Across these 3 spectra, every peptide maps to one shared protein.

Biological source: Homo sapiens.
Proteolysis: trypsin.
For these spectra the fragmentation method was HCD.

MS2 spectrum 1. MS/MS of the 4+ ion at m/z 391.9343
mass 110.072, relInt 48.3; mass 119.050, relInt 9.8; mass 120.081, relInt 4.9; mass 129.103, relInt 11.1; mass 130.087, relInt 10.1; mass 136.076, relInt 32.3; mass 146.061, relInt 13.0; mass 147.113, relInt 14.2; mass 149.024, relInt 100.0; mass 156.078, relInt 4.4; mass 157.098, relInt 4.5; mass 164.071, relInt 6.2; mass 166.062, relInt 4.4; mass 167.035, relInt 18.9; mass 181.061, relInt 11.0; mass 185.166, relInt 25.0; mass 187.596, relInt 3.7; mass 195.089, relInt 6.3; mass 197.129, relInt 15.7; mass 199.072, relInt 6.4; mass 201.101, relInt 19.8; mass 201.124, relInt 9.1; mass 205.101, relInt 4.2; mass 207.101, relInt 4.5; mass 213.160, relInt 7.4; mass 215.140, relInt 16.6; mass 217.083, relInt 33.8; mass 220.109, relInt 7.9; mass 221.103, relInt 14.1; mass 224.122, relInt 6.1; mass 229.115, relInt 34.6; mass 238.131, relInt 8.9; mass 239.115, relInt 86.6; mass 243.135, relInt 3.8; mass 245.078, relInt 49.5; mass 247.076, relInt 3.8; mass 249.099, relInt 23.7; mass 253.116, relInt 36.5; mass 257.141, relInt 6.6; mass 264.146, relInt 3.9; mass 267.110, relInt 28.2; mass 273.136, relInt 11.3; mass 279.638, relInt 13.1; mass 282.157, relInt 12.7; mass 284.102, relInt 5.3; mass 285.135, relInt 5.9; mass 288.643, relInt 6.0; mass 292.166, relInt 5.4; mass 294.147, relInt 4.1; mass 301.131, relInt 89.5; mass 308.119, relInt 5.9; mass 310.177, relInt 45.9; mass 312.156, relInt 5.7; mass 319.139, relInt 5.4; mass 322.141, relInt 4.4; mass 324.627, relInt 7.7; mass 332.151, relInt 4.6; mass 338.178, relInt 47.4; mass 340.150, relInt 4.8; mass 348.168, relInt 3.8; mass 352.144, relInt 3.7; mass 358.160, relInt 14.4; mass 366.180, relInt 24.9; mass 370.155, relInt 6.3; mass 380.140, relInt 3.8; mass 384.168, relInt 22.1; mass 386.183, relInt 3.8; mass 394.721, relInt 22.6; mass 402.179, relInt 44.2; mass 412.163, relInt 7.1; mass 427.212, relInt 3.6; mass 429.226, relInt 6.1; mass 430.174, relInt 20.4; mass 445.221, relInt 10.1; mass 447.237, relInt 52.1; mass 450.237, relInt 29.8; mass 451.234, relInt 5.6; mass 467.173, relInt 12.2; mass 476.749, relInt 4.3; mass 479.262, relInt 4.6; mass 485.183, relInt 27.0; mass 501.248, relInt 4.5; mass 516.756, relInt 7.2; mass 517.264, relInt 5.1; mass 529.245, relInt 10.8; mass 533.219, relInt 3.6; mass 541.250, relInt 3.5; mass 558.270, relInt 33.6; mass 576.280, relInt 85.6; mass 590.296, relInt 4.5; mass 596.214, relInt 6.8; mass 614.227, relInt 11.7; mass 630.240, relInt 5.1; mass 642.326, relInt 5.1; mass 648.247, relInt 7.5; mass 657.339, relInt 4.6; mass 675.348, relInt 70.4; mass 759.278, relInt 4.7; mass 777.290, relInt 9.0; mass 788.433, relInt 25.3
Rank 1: FHTM(+15.99)DELVEHYK, probability 0.95
Fragment ions: 110.072 -> imm H, 120.081 -> imm F, 129.103 -> y1-H2O, 130.087 -> y1-NH3, 136.076 -> imm Y, 147.113 -> y1, 224.122 -> y3(2+), 257.141 -> a2, 279.638 -> y4-H2O(2+), 285.135 -> b2, 288.643 -> y4(2+), 292.166 -> y2-H2O, 310.177 -> y2, 324.627 -> b5(2+), 338.178 -> y5(2+), 340.150 -> DEL-H2O internal, 348.168 -> VEH-H2O internal, 358.160 -> DEL internal, 366.180 -> VEH internal, 380.140 -> b6-H2O(2+), 386.183 -> b3, 394.721 -> y6(2+), 412.163 -> EHY-H2O internal, 429.226 -> y3-H2O, 430.174 -> EHY internal, 447.237 -> y3, 450.237 -> y7-H2O(2+), 479.262 -> LVEH internal, 516.756 -> y8(2+), 529.245 -> VEHY internal, 533.219 -> b4, 558.270 -> y4-H2O, 576.280 -> y4, 630.240 -> b5-H2O, 648.247 -> b5, 657.339 -> y5-H2O, 675.348 -> y5, 759.278 -> b6-H2O, 777.290 -> b6, 788.433 -> y6

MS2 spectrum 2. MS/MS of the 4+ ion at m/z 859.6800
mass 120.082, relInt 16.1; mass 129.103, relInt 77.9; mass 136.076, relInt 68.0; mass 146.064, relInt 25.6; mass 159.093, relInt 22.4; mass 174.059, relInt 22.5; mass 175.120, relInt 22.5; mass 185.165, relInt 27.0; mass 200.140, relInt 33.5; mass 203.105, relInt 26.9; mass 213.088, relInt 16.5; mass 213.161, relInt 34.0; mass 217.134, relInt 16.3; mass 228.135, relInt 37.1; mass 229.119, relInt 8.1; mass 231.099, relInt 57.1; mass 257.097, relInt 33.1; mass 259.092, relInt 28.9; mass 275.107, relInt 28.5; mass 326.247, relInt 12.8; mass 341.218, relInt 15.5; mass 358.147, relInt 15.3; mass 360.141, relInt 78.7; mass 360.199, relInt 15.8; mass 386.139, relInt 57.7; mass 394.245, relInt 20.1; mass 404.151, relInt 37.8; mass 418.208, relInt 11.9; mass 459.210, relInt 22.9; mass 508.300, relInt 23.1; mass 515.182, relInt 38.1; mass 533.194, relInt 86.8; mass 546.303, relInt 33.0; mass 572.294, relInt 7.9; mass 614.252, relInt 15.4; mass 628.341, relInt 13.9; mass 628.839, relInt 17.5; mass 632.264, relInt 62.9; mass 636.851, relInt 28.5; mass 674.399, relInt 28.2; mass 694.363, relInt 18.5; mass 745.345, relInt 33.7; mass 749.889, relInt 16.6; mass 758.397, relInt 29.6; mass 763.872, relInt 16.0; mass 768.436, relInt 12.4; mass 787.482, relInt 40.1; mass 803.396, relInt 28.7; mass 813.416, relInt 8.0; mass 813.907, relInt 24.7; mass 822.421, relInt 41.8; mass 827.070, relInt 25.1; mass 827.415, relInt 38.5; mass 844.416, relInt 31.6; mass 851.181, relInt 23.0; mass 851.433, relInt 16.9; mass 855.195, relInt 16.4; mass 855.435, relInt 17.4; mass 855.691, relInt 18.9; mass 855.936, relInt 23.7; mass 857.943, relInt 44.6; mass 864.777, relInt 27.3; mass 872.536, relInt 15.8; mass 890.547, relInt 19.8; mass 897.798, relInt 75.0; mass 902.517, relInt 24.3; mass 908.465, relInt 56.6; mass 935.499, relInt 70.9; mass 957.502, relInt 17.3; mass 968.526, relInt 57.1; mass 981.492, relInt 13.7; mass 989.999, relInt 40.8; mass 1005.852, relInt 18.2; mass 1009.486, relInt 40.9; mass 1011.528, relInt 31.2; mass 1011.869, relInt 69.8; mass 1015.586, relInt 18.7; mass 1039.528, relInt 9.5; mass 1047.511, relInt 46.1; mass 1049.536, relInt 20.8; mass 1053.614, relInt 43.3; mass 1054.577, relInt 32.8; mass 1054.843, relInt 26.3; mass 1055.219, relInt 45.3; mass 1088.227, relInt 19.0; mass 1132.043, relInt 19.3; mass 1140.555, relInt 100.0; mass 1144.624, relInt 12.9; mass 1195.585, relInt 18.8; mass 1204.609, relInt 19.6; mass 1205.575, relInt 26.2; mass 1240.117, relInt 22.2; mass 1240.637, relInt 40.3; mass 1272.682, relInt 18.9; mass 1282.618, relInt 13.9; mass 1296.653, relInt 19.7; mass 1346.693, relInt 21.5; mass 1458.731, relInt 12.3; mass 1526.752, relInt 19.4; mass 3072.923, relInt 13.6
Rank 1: (+42.01)-MTEEVIVIAKWDYTAQQDQELDIKKNER, probability 0.90
Fragment ions: 136.076 -> imm Y, 146.064 -> a1, 159.093 -> imm W, 174.059 -> b1, 175.120 -> y1, 185.165 -> VI-CO internal, 200.140 -> AK internal, 203.105 -> TE-CO internal, 213.088 -> TE-H2O internal, 213.161 -> VI internal, 229.119 -> EV internal, 231.099 -> TE internal, 257.097 -> b2-H2O, 259.092 -> EE internal, 275.107 -> b2, 326.247 -> IVI internal, 360.141 -> TEE internal, 386.139 -> b3-H2O, 394.245 -> y6(2+), 404.151 -> b3, 418.208 -> y3, 459.210 -> TEEV internal, 508.300 -> y8(2+), 515.182 -> b4-H2O, 533.194 -> b4, 546.303 -> y4, 572.294 -> y14(3+), 614.252 -> b5-H2O, 628.341 -> y10-NH3(2+), 628.839 -> y10-NH3(2+) iso1, 632.264 -> b5, 636.851 -> y10(2+), 674.399 -> y5, 694.363 -> y11(2+), 745.345 -> b6, 749.889 -> y12-NH3(2+), 758.397 -> y12(2+), 787.482 -> y6, 803.396 -> y19(3+), 813.416 -> y13-H2O(2+), 813.907 -> y13-NH3(2+), 822.421 -> y13(2+), 827.070 -> y20(3+), 844.416 -> b7, 855.195 -> precursor-H2O(4+), 855.435 -> precursor-NH3(4+), 855.691 -> precursor-NH3(4+) iso1, 855.936 -> precursor-NH3(4+) iso2, 857.943 -> y14(2+), 864.777 -> y21(3+), 897.798 -> y22(3+), 902.517 -> y7, 908.465 -> y15(2+), 935.499 -> y23(3+), 957.502 -> b8, 968.526 -> y24(3+), 981.492 -> y16-NH3(2+), 989.999 -> y16(2+), 1011.528 -> y25(3+), 1011.869 -> y25(3+) iso1, 1015.586 -> y8, 1047.511 -> y17(2+), 1088.227 -> y27(3+), 1132.043 -> y18-NH3(2+), 1140.555 -> y18(2+), 1144.624 -> y9, 1195.585 -> y19-H2O(2+), 1204.609 -> y19(2+), 1240.117 -> y20(2+), 1272.682 -> y10, 1296.653 -> y21(2+)

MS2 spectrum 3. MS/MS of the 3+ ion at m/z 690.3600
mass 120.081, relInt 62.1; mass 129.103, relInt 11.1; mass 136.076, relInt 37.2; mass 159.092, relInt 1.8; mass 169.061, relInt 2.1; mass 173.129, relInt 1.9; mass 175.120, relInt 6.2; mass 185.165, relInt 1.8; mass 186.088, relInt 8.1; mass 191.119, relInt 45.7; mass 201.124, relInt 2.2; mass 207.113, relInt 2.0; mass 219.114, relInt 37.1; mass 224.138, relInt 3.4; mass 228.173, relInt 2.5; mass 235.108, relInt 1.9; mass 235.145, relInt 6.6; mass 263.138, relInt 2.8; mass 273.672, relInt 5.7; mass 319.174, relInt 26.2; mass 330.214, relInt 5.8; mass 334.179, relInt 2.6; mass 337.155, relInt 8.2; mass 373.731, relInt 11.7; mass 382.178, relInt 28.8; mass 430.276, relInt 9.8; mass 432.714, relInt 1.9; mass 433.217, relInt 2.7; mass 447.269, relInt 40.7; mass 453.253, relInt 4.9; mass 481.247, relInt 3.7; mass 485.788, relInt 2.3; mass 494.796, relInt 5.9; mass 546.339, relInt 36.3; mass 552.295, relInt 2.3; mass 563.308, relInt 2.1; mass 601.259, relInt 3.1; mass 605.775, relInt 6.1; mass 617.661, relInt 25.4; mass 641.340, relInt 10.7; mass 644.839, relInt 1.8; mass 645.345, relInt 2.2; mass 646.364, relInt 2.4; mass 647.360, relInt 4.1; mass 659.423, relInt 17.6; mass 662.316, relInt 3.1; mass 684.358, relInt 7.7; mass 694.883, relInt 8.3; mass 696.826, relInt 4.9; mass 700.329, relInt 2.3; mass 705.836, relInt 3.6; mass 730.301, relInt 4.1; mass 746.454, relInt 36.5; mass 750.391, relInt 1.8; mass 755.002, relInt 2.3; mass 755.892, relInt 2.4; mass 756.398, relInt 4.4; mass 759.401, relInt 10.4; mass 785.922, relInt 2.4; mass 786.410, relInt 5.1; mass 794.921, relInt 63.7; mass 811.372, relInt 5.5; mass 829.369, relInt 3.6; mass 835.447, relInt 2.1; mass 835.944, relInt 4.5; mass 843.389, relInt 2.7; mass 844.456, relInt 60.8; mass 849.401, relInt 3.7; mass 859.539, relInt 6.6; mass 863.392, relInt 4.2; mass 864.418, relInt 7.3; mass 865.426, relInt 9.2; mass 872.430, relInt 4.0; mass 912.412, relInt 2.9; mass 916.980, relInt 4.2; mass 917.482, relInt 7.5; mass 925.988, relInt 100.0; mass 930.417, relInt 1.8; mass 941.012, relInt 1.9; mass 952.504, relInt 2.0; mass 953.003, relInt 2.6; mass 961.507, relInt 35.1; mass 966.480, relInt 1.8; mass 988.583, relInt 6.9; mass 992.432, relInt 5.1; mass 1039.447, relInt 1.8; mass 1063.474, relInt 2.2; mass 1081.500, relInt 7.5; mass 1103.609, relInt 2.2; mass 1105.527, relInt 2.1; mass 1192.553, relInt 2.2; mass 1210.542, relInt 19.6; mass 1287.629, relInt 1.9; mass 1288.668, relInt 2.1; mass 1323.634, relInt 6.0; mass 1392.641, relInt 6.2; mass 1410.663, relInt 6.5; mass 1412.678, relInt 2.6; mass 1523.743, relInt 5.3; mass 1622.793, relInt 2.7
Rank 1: FAYVAEREDELSLVKGSR, probability 0.99
Fragment ions: 120.081 -> imm F, 136.076 -> imm Y, 173.129 -> LS-CO internal, 175.120 -> y1, 191.119 -> a2, 201.124 -> LS internal, 207.113 -> AY-CO internal, 219.114 -> b2, 224.138 -> y4(2+), 228.173 -> VK internal, 235.108 -> AY internal, 235.145 -> YV-CO internal, 263.138 -> YV internal, 273.672 -> y5(2+), 319.174 -> y3, 330.214 -> y6(2+), 334.179 -> AYV internal, 373.731 -> y7(2+), 382.178 -> b3, 430.276 -> y8(2+), 447.269 -> y4, 453.253 -> a4, 481.247 -> b4, 485.788 -> y9-H2O(2+), 494.796 -> y9(2+), 546.339 -> y5, 563.308 -> y15(3+), 605.775 -> b10(2+), 617.661 -> y16(3+), 641.340 -> y17(3+), 659.423 -> y6, 662.316 -> b11(2+), 684.358 -> precursor-H2O(3+), 694.883 -> y12(2+), 696.826 -> b12-H2O(2+), 705.836 -> b12(2+), 746.454 -> y7, 750.391 -> y13-H2O(2+), 759.401 -> y13(2+), 785.922 -> y14-H2O(2+), 786.410 -> y14-NH3(2+), 794.921 -> y14(2+), 835.447 -> y15-H2O(2+), 835.944 -> y15-NH3(2+), 844.456 -> y15(2+), 859.539 -> y8, 916.980 -> y16-H2O(2+), 917.482 -> y16-NH3(2+), 925.988 -> y16(2+), 952.504 -> y17-H2O(2+), 953.003 -> y17-H2O(2+) iso1, 961.507 -> y17(2+), 966.480 -> b8, 988.583 -> y9, 1081.500 -> b9, 1103.609 -> y10, 1210.542 -> b10, 1323.634 -> b11, 1392.641 -> b12-H2O, 1410.663 -> b12, 1523.743 -> b13

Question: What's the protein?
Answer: Cytoplasmic protein NCK2 (NCK2, O43639).

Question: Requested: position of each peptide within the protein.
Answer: MTEEVIVIAKWDYTAQQDQELDIKKNER (1-28), FAYVAEREDELSLVKGSR (120-137), FHTMDELVEHYK (349-360).

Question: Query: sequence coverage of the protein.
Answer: 58 of 380 residues; coverage 15%.